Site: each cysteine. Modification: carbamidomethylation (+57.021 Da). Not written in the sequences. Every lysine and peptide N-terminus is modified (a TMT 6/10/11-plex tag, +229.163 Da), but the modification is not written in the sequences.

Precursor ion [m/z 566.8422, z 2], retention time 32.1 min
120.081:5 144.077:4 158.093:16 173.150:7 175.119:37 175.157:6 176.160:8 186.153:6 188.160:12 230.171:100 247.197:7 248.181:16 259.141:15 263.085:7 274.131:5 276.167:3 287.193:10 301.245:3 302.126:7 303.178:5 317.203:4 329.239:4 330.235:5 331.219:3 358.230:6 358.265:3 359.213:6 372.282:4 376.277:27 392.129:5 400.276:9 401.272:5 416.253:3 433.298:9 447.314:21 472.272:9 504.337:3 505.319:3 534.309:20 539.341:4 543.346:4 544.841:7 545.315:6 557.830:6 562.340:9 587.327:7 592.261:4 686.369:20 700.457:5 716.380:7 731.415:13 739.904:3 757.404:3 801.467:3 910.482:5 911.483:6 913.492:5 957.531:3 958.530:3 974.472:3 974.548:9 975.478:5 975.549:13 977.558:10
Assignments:
intact tag: 230.17
b1: 287.19
a2: 330.24
b2: 358.23
y1-H2O: 358.27
y1: 376.28
y2: 447.31
b3: 472.27
y3-NH3: 545.32
precursor-H2O^2: 557.83
y3: 562.34
b5: 686.37
b6: 757.40
Hits:
- GANVDAK - near certain, 99%
Molecular formula: C43[13C]8H87N11[15N]2O15 | Share of listed intensity explained: 38% | Bond coverage: 6 of 6 | From protein: Serine/threonine-protein phosphatase 6 regulatory ankyrin repeat subunit A (Ankrd28, Q505D1) | Location: 676-682 | Taxon: Mus musculus | Order taken from the database: none

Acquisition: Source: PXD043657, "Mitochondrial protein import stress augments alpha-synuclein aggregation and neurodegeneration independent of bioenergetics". Source species: Mus musculus. Sample conditions: material: spinal cord, Triton X-100 insoluble fraction; extract: 0.5% Triton X-100 insoluble fraction. Protein digestion was performed with trypsin. Acquisition was done on Orbitrap Fusion Lumos.